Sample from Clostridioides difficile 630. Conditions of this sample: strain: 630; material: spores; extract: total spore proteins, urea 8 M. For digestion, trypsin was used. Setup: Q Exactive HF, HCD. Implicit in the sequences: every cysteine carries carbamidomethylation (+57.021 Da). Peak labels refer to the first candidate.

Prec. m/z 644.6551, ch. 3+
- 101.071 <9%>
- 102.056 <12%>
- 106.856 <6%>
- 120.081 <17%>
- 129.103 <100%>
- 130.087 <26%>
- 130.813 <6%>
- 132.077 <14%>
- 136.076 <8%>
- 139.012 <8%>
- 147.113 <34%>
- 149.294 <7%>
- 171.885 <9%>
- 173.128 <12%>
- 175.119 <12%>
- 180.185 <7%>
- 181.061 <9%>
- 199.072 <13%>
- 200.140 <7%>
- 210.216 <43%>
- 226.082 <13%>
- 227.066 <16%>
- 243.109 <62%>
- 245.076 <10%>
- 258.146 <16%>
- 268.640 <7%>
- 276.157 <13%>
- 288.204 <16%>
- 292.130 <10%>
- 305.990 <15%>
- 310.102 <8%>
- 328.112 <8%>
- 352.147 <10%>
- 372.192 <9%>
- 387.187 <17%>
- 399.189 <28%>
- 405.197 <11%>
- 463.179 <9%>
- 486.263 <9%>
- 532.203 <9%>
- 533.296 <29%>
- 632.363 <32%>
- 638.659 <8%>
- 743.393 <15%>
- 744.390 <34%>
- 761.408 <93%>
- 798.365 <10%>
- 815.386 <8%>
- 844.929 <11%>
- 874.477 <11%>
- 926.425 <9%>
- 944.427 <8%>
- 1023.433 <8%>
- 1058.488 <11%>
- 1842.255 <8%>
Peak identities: 147.113 is y1, 276.157 is y2, 405.197 is y3, 533.296 is y4, 632.363 is y5, 761.408 is y6, 874.477 is y7, 744.390 is y12++, 245.076 is b2, 944.427 is b8, 1058.488 is b9, 129.103 is y1-H2O, 130.087 is y1-NH3, 258.146 is y2-H2O, 387.187 is y3-H2O, 743.393 is y6-H2O, 486.263 is y8-NH3++, 227.066 is b2-H2O, 328.112 is b3-H2O, 798.365 is b7-H2O, 926.425 is b8-H2O, 102.056 is a1, 638.659 is precursor-H2O+++, 243.109 is internal-NQ, 101.071 is immonium Q
Possible peptides:
  EDTVKENQNIEVKEEK, 99%
Modifications: none | Molecular formula: C80H134N22O33 | Matched intensity: 63% | Cleavages seen: 10 of 15 | From protein: Dihydrolipoyl dehydrogenase (acoL, Q18CC1) | Position in protein: 99-114 | Precursor neutral mass: 1930.943 Da